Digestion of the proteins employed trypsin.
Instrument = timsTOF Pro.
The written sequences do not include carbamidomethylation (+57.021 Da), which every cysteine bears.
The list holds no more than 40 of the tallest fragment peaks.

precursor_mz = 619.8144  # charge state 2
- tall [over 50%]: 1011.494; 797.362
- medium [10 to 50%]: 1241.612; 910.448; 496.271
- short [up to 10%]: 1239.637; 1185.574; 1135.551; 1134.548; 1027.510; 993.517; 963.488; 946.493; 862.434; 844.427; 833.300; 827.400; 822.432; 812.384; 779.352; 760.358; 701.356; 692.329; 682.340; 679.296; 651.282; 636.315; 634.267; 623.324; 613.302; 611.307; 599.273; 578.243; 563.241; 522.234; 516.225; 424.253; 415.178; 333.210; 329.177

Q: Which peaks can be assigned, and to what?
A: 333.210 [y3 +VSK], 496.271 [y4 +Y], 611.307 [y5 +D], 682.340 [y6 +A], 797.362 [y7 +D], 910.448 [y8 +I], 1011.494 [y9 +T], 329.177 [b3 +NIT], 779.352 [y7-H2O], 424.253 [b4-H2O], 415.178 [internal-IDAD]

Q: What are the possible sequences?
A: NITIDADYVSK (very high)

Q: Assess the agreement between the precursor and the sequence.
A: Taking 619.8168 as the calculated m/z, the error equals -3.9 ppm.